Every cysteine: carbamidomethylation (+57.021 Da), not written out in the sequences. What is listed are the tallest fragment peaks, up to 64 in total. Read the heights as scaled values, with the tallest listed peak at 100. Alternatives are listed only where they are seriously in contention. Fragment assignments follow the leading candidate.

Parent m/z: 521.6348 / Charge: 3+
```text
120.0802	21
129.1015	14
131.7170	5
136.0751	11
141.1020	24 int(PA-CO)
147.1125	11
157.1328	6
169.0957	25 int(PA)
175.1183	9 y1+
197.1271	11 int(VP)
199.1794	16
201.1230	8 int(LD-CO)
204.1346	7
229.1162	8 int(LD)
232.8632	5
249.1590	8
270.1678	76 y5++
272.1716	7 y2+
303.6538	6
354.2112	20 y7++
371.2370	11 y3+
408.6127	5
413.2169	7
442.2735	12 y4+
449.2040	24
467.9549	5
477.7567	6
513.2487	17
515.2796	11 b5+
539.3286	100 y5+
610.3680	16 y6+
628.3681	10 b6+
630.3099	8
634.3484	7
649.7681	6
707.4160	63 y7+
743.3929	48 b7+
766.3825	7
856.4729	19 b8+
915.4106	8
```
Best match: SKDALLDIPAPAVPR
Assignment confidence: secure
Calculated monoisotopic mass: 1561.8828 Da | Precursor error: -0.1 ppm | Explained intensity: 70% | Measured neutral mass: 1561.883 Da | Residues whose order the peaks leave open: S1-L5

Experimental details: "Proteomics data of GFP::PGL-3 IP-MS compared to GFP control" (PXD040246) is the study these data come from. Species: Caenorhabditis elegans. The sample: material: embryos; treatment: heat stress (26 °C); extract: GFP-Trap immunoprecipitation. Digested with trypsin. Spectra from Orbitrap Exploris 480, fragmentation method HCD.